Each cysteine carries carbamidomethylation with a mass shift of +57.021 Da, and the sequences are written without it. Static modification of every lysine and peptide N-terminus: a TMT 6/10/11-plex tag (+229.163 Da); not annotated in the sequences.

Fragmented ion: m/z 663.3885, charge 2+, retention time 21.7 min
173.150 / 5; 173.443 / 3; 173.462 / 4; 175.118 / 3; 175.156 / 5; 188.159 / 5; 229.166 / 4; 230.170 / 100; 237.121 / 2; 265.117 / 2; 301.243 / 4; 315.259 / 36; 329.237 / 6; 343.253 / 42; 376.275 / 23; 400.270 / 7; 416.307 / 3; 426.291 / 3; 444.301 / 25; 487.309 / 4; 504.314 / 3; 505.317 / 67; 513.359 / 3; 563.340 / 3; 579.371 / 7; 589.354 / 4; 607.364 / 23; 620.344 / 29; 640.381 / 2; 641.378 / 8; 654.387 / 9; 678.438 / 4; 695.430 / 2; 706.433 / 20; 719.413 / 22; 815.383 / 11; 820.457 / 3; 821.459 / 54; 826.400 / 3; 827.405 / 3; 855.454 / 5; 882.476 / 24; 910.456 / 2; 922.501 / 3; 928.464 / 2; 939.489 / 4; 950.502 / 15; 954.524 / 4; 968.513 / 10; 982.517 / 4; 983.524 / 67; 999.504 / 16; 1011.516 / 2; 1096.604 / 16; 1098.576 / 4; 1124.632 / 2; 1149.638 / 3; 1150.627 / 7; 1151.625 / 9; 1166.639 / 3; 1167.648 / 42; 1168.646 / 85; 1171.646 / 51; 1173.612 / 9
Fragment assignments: 376.275 (y1 +K), 505.317 (y2 +E), 620.344 (y3 +D), 719.413 (y4 +V), 882.476 (y5 +Y), 983.524 (y6 +T), 343.253 (b1 +I), 444.301 (b2 +T), 607.364 (b3 +Y), 706.433 (b4 +V), 821.459 (b5 +D), 950.502 (b6 +E), 487.309 (y2-H2O), 426.291 (b2-H2O), 589.354 (b3-H2O), 315.259 (a1), 416.307 (a2), 579.371 (a3), 678.438 (a4), 922.501 (a6), 654.387 (precursor-H2O++), 237.121 (int TY-CO), 265.117 (int TY), 230.170 (intact tag)
Best candidate: ITYVDEK
Probability correct: 0.99
Other candidates: n/a
Theoretical neutral mass: 1324.7644 Da | Precursor mass error: -1.5 ppm | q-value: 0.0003 | Neutral mass: 1324.762 Da | Order not fixed by the main ion series: none

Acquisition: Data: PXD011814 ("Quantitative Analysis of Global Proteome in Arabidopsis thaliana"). The origin of the sample is Arabidopsis thaliana. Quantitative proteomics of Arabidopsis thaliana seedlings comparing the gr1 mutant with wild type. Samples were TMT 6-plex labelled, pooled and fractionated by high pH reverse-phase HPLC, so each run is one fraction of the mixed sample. Recorded for this sample: material: seedling. Peptides were generated by digestion with trypsin. Mass spectrometer: Q Exactive. Fragmentation method: HCD.